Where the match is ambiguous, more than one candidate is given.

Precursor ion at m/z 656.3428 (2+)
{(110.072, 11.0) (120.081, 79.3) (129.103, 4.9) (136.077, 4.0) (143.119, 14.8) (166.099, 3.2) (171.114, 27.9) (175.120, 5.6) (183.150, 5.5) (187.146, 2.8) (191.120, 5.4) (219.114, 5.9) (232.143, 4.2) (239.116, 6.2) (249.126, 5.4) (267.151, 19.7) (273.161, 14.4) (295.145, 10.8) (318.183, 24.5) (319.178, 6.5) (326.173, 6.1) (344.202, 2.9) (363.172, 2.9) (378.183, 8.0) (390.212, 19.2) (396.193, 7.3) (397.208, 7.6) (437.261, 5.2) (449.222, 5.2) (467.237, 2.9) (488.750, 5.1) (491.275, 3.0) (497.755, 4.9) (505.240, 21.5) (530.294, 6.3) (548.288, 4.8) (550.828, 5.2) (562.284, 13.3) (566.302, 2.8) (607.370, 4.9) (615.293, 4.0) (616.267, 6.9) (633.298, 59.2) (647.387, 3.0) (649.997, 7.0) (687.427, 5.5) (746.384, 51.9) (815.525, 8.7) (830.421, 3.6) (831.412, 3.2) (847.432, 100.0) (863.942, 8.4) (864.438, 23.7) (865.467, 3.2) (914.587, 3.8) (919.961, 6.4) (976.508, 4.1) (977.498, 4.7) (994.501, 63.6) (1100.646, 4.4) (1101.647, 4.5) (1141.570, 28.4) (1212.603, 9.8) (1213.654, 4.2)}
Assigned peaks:
mz,ion
175.120,y1 +R
232.143,y2 +G
319.178,y3 +S
390.212,y4 +A
505.240,y5 +D
633.298,y6 +Q
746.384,y7 +I
847.432,y8 +T
994.501,y9 +F
497.755,y9 2+
1141.570,y10 +F
1212.603,y11 +A
171.114,b2 +VA
318.183,b3 +F
566.302,b5 +FT
615.293,y6-H2O
616.267,y6-NH3
488.750,y9-H2O 2+
562.284,y10-H2O 2+
548.288,b5-H2O
143.119,a2
191.120,int. AF-CO
219.114,int. AF
249.126,int. FT
267.151,int. FF-CO
295.145,int. FF
378.183,int. FFT-H2O
396.193,int. FFT
120.081,Imm-F
Match: VAFFTIQDASGR [0.99]
Formula: C59H90N16O18; Calculated mass: 1310.6619 Da; Precursor error: +7.0 ppm; Intensity explained: 75%; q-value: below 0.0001; From protein: Lysine--tRNA ligase (lysS, A0A4P6HML2); Residues: 105-116; Observed mass: 1310.671 Da

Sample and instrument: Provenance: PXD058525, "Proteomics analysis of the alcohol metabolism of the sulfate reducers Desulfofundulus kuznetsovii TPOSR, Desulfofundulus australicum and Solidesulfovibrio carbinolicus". Recorded for this sample: material: cells; genotype: wild type; treatment: electron donor: ethanol; dose: 20 mM; medium: sulfate basal medium with cobalt and vitamin B12; time: mid-exponential phase. Digested with trypsin. Mass spectrometer Orbitrap Exploris 480, fragmentation HCD.